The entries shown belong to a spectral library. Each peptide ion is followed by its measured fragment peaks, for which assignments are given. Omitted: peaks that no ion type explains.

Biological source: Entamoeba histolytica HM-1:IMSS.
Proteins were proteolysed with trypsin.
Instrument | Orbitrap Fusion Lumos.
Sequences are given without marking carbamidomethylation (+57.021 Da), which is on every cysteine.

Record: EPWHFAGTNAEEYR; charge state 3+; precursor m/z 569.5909
(158.092,247) y1-17
(159.076,126) int(GT)
(159.091,212) immonium W
(173.092,174) int(AE-28)
(175.119,477) y1
(186.087,68) int(NA)
(201.087,145) int(AE)
(209.092,128) b2-18
(216.098,81) int(TN)
(230.113,70) int(AGT)
(285.135,93) int(HF)
(296.150,106) int(WH-28)
(321.156,146) y2-17
(324.147,97) int(WH)
(338.182,874) y2
(449.214,157) y3-18
(467.225,1000) y3
(471.214,73) int(WHF)
(532.230,713) b4-18
(578.257,245) y4-18
(596.266,973) y4
(667.304,875) y5
(679.298,847) b5-18
(750.335,669) b6-18
(764.319,264) y6-17
(781.347,457) y6
(807.356,520) b7-18
(864.380,82) y7-18
(865.369,83) y7-17
(908.403,94) b8-18
(922.389,113) y8-17
(939.414,157) y8
(1022.445,199) b9-18
Conf.: 0.99

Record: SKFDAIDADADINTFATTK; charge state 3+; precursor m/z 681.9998
(216.134,250) b2
(248.161,225) y2
(300.156,481) int(DAI)
(302.098,358) int(DAD)
(326.172,145) y6-17^2+
(349.208,377) y3
(373.137,150) int(DADA)
(420.246,311) y4
(549.267,230) b5
(567.315,373) y5
(662.350,381) b6
(668.360,456) y6
(764.392,276) y7-18
(765.383,337) y7-17
(777.378,423) b7
(782.403,1000) y7
(848.410,153) b8
(895.489,275) y8
(963.439,400) b9
(1010.515,341) y9
(1149.503,617) b11
Conf.: 0.99